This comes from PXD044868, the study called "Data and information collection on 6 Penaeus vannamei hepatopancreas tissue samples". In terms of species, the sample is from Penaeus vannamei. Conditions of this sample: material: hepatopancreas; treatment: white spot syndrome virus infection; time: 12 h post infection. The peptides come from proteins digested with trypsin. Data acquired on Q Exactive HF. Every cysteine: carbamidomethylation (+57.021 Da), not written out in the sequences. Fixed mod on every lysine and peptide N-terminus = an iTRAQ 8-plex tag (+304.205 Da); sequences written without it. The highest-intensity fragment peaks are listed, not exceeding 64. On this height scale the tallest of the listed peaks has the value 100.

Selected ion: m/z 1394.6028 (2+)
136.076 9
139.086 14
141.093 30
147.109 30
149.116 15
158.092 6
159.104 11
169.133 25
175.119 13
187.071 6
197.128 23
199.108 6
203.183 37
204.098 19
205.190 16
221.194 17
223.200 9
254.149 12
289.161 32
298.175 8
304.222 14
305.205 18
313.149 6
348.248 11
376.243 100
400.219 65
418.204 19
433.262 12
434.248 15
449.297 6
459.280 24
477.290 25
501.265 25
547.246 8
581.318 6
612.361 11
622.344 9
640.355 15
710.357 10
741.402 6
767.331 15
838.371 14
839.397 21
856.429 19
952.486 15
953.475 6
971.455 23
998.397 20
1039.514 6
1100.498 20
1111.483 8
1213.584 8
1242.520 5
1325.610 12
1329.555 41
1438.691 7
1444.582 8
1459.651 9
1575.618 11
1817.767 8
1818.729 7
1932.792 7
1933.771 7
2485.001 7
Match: ATYTDDEIMDSMICAGYEEGGR
Posterior probability: 0.99
Calculated monoisotopic mass: 2787.1981 Da
Mass error: -2.5 ppm
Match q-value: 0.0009
Organism: Penaeus vannamei
Observed mass: 2787.191 Da
Order taken from the database: G16-Y17
Ions assigned: 175.119 (y1+ +R), 289.161 (y3+ +GG), 418.204 (y4+ +E), 547.246 (y5+ +E), 767.331 (y7+ +GY), 838.371 (y8+ +A), 998.397 (y9+ +C), 1111.483 (y10+ +I), 1242.520 (y11+ +M), 1329.555 (y12+ +S), 1444.582 (y13+ +D), 1575.618 (y14+ +M), 1817.767 (y16+ +EI), 1932.792 (y17+ +D), 376.243 (b1+ +A), 477.290 (b2+ +T), 640.355 (b3+ +Y), 741.402 (b4+ +T), 856.429 (b5+ +D), 971.455 (b6+ +D), 1100.498 (b7+ +E), 1213.584 (b8+ +I), 1459.651 (b10+ +MD), 158.092 (y1-NH3+), 459.280 (b2-H2O+), 622.344 (b3-H2O+), 348.248 (a1+), 449.297 (a2+), 612.361 (a3+), 187.071 (internal-EG), 136.076 (Y immonium)